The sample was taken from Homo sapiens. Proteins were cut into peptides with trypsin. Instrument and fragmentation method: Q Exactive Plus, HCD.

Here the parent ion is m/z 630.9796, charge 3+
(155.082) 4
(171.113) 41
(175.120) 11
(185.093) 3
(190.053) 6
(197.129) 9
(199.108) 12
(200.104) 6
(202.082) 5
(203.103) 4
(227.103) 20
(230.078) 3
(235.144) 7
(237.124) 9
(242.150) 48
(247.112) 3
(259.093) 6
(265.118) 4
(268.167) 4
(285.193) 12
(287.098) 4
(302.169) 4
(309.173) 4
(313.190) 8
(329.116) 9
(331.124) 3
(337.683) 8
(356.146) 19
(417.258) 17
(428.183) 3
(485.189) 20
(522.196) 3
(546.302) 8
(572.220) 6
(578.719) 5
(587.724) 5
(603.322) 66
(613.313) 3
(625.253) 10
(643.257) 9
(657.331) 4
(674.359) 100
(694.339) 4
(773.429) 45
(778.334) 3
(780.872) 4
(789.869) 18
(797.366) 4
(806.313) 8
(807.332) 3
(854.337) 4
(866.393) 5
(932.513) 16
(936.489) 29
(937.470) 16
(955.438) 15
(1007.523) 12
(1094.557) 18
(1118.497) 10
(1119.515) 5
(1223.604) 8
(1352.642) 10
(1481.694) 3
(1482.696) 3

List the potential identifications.
1. LGAAPEEESAYVAGEK[+114.0429]R [very strong, 99%]

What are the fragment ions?
y1 175.120, y2 417.258, y3 546.302, y4 603.322, y4++ 302.169, y5 674.359, y5++ 337.683, y6 773.429, y7 936.489, y8 1007.523, y9 1094.557, y10 1223.604, y11 1352.642, y12 1481.694, y13++ 789.869, b2 171.113, b3 242.150, b4 313.190, b8 797.366, b10 955.438, b11 1118.497, y5-NH3 657.331, y13-H2O++ 780.872, b9-H2O 866.393, a4 285.193, int. PE-CO 199.108, int. GAA 200.104, int. PE 227.103, int. EE 259.093, int. PEE 356.146, int. PEEE 485.189, int. PEEES 572.220, int. PEEESA 643.257, y12 M+1 1482.696

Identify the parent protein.
NSFL1 cofactor p47 (NSFL1C, Q9UNZ2), residues 157 to 173.

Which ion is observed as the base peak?
m/z: 674.359 | Ion: y5 | Description: the last 5 residues (AGEKR), charge 1+